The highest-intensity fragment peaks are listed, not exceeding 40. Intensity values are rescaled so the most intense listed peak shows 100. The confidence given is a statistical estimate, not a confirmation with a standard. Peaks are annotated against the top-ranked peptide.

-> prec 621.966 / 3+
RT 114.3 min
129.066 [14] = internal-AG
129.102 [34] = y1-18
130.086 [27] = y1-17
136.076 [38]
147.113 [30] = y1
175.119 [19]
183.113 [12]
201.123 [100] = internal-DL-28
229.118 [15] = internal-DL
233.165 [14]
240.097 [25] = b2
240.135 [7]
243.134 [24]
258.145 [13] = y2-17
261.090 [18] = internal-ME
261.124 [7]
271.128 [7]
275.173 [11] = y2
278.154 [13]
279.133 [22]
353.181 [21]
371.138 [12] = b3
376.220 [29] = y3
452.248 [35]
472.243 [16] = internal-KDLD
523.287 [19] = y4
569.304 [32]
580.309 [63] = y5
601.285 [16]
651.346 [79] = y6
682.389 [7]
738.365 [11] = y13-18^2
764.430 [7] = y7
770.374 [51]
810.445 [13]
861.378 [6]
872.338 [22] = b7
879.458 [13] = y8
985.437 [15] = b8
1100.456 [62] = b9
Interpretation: [Gln->pyro-Glu]-QQMEEKDLDIAGFTQK
Assignment confidence: almost certain
Modified residues: cyclisation to pyroglutamate on the N-terminus; Formula: C80H126N20O29S; Share of listed intensity explained: 65%; Cleavages seen: 11 of 15; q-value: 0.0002; Species: Mus musculus; Order taken from the database: Q1-Q2, E4-D7

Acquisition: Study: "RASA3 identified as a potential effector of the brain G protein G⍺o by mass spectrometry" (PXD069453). Species: Mus musculus. Sample details: material: whole brain lysate immunoprecipitate; treatment: anti-Gαo IP, GTPγS; dose: 100 µM nucleotide; extract: gel plug in-gel tryptic digest. Digested with trypsin. Tandem mass spectra were obtained on Q Exactive Plus by means of HCD fragmentation.